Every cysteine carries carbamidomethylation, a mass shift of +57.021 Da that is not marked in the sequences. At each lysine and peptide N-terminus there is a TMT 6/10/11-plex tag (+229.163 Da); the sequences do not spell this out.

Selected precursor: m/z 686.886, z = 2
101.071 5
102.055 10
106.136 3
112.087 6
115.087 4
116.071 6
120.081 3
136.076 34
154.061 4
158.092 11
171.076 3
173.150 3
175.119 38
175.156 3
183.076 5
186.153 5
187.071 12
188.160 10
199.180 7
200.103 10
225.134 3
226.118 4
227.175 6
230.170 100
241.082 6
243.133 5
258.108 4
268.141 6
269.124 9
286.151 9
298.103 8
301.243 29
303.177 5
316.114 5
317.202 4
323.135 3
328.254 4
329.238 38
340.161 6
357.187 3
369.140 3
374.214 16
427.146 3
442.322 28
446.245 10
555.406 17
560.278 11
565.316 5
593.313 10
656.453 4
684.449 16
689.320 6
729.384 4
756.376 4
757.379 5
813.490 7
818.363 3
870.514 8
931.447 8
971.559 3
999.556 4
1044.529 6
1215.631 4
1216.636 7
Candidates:
#1 VLLEEGEAQR	high
Modified residues: only the fixed ones
Elemental formula: C56[13C]4H102N15[15N]O20
Explained intensity: 71%
Backbone bonds with an ion: 9 of 9
Source protein: Ubiquitin-like protein 4A (UBL4A, P11441)
Protein's organism: Homo sapiens
Marked peaks:
Q immonium 101.071
E immonium 102.055
R-17 immonium 112.087
y1-17 158.092
y1 175.119
EG internal 187.071
LL-28 internal 199.180
AQ internal 200.103
LL internal 227.175
tag ion 230.170
LE internal 243.133
GEA internal 258.108
y2-17 286.151
EEG-18 internal 298.103
a1 301.243
y2 303.177
EEG internal 316.114
b1 329.238
y3-17 357.187
y3 374.214
b2 442.322
b3 555.406
y5 560.278
a4 656.453
b4 684.449
y6 689.320
b5 813.490
y7 818.363
b6 870.514
y8 931.447
a7 971.559
b7 999.556
y9 1044.529

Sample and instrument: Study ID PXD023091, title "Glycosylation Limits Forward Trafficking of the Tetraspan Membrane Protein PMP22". The sample was sourced from Homo sapiens. Sample details: strain: HEK293; material: cell lysate; treatment: anti-myc co-immunoprecipitation (PMP22 bait); extract: anti-myc immunoprecipitate; method: TMT 6-plex, MudPIT LC-MS/MS. Proteins were cut into peptides with trypsin. The fragmentation method was HCD.